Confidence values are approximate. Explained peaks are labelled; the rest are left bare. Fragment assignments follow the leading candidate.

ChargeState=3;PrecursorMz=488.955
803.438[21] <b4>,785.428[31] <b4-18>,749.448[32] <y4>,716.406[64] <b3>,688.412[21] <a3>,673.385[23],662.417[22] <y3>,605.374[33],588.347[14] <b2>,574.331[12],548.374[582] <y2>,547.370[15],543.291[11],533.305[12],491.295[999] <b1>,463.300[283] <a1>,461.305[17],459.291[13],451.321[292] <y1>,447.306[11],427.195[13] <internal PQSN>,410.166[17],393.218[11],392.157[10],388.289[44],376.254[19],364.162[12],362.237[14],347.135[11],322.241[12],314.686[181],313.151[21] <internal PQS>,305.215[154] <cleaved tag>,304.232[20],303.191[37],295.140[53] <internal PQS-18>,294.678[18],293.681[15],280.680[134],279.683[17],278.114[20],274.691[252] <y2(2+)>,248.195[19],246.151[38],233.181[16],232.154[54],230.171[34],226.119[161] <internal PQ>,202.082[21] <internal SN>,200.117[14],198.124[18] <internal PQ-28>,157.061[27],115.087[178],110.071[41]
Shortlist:
- [+304.2071]-WPQSNPK[+304.2071] (confident)
Elemental formula: C55[13C]14H107N13[15N]4O17 | Intensity explained: 73% | Bond coverage: 6 of 6

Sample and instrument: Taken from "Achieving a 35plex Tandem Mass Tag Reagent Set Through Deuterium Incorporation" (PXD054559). The sample derives from Homo sapiens. The sample: material: cells. Peptides were generated by digestion with trypsin. Precursor fragmentation: HCD.